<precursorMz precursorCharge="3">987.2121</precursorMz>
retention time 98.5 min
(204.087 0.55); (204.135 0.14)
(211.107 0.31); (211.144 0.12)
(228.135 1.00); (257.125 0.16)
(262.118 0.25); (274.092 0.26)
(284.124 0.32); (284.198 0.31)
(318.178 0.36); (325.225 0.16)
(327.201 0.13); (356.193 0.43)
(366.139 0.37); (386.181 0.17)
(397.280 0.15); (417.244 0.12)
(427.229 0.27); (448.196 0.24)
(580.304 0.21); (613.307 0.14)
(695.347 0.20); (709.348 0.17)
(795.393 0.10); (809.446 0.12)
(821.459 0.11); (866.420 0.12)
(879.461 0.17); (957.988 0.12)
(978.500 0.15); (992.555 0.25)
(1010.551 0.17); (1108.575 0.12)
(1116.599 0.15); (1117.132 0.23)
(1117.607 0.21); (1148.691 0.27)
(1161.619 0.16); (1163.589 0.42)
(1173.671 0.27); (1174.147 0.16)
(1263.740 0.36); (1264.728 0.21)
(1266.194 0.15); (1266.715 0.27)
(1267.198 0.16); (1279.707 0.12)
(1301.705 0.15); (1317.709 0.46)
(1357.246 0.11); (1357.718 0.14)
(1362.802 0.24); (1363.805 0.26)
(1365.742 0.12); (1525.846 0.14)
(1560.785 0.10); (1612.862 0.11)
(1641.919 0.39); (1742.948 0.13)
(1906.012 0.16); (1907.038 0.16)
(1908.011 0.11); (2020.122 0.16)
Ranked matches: unidentified
Neutral mass: 2958.614 Da

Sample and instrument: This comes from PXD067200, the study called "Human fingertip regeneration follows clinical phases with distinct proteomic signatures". organism=Homo sapiens. Conditions of this sample: material: wound fluid; clinical group: fingertip amputation wound; treatment: silicone finger cap. The digest was prepared with trypsin. Acquisition was done on Q Exactive HF.